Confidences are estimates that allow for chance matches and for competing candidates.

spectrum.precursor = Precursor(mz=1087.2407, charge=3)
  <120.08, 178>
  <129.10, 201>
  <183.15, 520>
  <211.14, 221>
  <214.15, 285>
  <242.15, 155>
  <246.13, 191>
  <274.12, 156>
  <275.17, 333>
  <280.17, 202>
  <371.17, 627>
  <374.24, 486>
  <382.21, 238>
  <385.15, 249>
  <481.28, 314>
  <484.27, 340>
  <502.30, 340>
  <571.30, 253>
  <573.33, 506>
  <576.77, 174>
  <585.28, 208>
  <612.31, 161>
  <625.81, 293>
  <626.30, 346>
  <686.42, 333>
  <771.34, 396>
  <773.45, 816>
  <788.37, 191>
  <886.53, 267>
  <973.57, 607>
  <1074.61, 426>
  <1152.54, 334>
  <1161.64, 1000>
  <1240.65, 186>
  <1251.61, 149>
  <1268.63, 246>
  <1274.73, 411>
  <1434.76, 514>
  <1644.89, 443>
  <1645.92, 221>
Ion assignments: y12 1161.64, y8 773.45, PIC(cam) internal 371.17, y10 973.57, PL-CO internal 183.15, y14 1434.76, y6 573.33, y4 374.24, y16 1644.89, y11 1074.61, y13 1274.73, b11-NH3^2 626.30, y5 502.30, b10-NH3 1152.54, y3 275.17, y7 686.42, PLGNV internal 481.28, b11-H2O^2 625.81, a2 214.15, y9 886.53, b3-NH3 385.15, b11 1268.63, PLGN internal 382.21, PL internal 211.14, b10^2 585.28, y1-H2O 129.10, LC(cam)-CO internal 246.13, imm. F 120.08, b10-NH3^2 576.77, LC(cam) internal 274.12, b2 242.15, b11-NH3 1251.61
Leading candidate: QLC(cam)EKEPLGNVLFSPIC(cam)LSTSLSLAQVGAK (confidence 0.99)
PTMs: carbamidomethylation on C3 and carbamidomethylation on C17; Chemical formula: C143H239N37O45S2; Calculated monoisotopic mass: 3258.6992 Da; Error: +0.3 ppm; Cleavages seen: 16 of 29; Neutral mass: 3258.700 Da

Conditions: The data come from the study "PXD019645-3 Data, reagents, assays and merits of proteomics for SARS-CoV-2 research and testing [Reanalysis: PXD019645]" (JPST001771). Sample conditions: material: cells. The protease used was trypsin. The spectra were recorded on Orbitrap Fusion Lumos.